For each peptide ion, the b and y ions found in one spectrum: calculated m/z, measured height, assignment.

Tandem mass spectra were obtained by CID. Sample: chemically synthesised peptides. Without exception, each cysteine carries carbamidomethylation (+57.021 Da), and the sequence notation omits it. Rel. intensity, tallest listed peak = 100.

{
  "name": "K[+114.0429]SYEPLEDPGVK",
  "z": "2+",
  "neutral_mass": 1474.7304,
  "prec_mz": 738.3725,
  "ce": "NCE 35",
  "mz": [246.181,303.203,330.177,400.255,493.241,515.282,587.275,622.283,644.325,665.320,719.336,757.409,832.420,854.462,961.463,983.504,1076.490,1146.568,1233.600,1329.632],
  "abundance": [1,2,6,100,9,8,2,36,3,1,1,1,4,60,9,14,78,22,4,3],
  "ion": ["y2","y3","b2","y4","b3","y5","b9 2+","b4","y6","b11 2+","b5","y7","b6","y8","b7","y9","b8","y10","y11","b11"]
}

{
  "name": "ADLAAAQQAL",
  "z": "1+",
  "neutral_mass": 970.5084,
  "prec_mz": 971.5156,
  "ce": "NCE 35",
  "mz": [442.230,459.256,513.267,530.293,601.330,641.325,672.367,769.384,785.452,840.421],
  "abundance": [6,5,9,5,6,19,3,50,4,100],
  "ion": ["b5","y4","b6","y5","y6","b7","y7","b8","y8","b9"]
}

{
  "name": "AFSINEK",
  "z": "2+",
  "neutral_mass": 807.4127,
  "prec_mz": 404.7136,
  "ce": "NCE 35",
  "mz": [219.113,306.145,369.195,390.198,503.282,590.314,737.383],
  "abundance": [36,4,3,4,6,100,1],
  "ion": ["b2","b3","y6 2+","y3","y4","y5","y6"]
}

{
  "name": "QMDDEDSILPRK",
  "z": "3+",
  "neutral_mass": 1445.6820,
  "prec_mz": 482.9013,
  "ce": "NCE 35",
  "mz": [257.179,357.237,400.267,414.751,479.272,513.351,536.785,594.299,650.796,659.819],
  "abundance": [7,18,20,14,2,14,30,100,2,2],
  "ion": ["y4 2+","y6 2+","y3","y7 2+","y8 2+","y4","y9 2+","y10 2+","b11 2+","y11 2+"]
}

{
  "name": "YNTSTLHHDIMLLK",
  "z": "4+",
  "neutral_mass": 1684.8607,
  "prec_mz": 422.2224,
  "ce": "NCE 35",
  "mz": [130.602,147.113,252.664,260.197,278.114,309.206,336.188,357.161,366.720,373.281,394.856,407.566,409.196,435.249,436.576,438.536,470.259,503.779,504.321,508.273,513.926,535.239,560.321,567.241,591.781,610.845,617.405,654.361,657.301,704.884,713.843],
  "abundance": [1,4,6,5,12,2,2,5,1,27,18,4,22,4,4,1,100,21,58,49,1,22,11,3,32,11,4,17,10,5,8],
  "ion": ["y2 2+","y1","y4 2+","y2","b2","y5 2+","y8 3+","b9 3+","y6 2+","y3","b10 3+","y10 3+","b7 2+","y7 2+","y11 3+","b11 3+","y12 3+","y8 2+","y4","y13 3+","b13 3+","b9 2+","y9 2+","b5","b10 2+","y10 2+","y5","y11 2+","b11 2+","y12 2+","b12 2+"]
}

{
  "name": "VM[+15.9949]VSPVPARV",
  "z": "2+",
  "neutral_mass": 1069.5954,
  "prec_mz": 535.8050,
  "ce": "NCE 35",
  "mz": [247.111,274.187,319.703,345.224,346.180,363.219,412.753,433.212,442.277,477.266,486.271,541.346,629.333,638.398,725.430,726.385,797.423,824.499,953.524],
  "abundance": [37,2,2,2,29,1,3,54,59,28,13,3,38,100,70,25,2,97,2],
  "ion": ["b2","y2","y6 2+","y3","b3","y7 2+","y8 2+","b4","y4","b9 2+","y9 2+","y5","b6","y6","y7","b7","b8","y8","b9"]
}